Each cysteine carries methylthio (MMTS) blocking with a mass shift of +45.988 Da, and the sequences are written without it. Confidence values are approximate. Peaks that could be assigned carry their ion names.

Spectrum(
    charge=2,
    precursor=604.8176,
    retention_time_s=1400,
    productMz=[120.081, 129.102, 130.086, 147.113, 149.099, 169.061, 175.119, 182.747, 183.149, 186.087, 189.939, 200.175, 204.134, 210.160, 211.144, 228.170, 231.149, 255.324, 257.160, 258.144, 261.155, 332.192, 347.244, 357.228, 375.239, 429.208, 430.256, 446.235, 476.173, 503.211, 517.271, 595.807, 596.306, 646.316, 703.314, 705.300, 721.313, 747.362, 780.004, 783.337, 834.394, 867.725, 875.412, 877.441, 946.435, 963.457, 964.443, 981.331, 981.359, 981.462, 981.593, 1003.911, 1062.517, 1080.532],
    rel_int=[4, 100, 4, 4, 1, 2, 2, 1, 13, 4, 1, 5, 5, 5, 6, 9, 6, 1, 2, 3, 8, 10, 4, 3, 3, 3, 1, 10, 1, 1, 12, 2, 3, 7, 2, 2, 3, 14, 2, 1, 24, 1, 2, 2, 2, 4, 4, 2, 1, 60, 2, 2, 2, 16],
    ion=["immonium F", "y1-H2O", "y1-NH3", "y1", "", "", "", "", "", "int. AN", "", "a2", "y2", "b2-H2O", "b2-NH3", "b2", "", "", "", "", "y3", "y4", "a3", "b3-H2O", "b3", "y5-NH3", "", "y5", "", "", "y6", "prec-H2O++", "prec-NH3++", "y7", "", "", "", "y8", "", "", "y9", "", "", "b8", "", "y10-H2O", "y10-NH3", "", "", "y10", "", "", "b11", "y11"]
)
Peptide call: KVFSTEANAGGK
ID confidence: almost certain
Other contenders: nothing close
Precursor mass error: +0.8 ppm
Share of listed intensity explained: 85%
Backbone bonds with an ion: 11 of 11
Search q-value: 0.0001
Measured neutral mass: 1207.621 Da

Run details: Biological source: Marchantia polymorpha. Proteolysis was carried out with trypsin. Instrument: Orbitrap Exploris 480; fragmentation: HCD.